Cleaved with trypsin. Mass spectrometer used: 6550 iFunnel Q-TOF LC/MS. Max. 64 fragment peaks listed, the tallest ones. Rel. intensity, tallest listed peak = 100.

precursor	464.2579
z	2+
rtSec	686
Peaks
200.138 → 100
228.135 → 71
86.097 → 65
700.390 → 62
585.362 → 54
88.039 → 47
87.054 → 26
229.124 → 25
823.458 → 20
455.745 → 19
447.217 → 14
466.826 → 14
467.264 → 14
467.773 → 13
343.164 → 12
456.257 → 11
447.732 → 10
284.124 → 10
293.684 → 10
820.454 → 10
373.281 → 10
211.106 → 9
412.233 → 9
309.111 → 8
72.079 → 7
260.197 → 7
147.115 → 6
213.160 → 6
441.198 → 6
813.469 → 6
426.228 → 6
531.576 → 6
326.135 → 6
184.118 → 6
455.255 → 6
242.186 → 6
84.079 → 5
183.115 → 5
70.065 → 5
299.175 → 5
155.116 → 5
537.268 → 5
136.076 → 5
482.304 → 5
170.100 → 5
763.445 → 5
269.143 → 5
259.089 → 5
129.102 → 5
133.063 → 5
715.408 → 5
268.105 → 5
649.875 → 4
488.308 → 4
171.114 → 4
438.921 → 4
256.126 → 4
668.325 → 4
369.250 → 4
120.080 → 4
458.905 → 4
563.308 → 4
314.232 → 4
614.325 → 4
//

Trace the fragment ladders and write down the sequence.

The precursor's neutral mass is 926.501 Da, given m/z 464.2579 and charge 2+.

y series, read from the C-terminus, starting from water plus a proton (19.018):
y1 147.115: +128.097 = K
y2 260.197: +113.082 = L/I
y3 373.281: +113.084 = L/I
y4 488.308: +115.027 = D
y5 585.362: +97.054 = P
y6 700.390: +115.028 = D
y7 813.469: +113.079 = L/I
What remains between the final y ion and the whole peptide (MH+)? 114.04 = N

b series from the N-terminal end, starting value H+ (1.007):
b2 228.135: +227.128 = possibly A + R, or L/I + N, or Q + V
b3 343.164: +115.029 = D
b ion 668.325: +325.161 = residues left unassigned
Interval from the last b ion to the full peptide (MH+ less H2O): 241.17 = possibly K + L/I

The peptide in the match is NLDPDLLK, at 926.507 Da by calculation. The mass differences alone cannot distinguish L from I.

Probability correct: 0.99
Peaks accounted for:
y1 +K 147.115
y2 +L 260.197
y3 +L 373.281
y4 +D 488.308
y5 +P 585.362
y6 +D 700.390
y7 +L 813.469
b2 +NL 228.135
b3 +D 343.164
b6 +PDL 668.325
y1-H2O 129.102
y2-H2O 242.186
b2-NH3 211.106
b3-NH3 326.135
a1 87.054
a2 200.138
parent-H2O++ 455.255
parent-NH3++ 455.745
internal LDPD 441.198
P immonium 70.065
L/I immonium 86.097
D immonium 88.039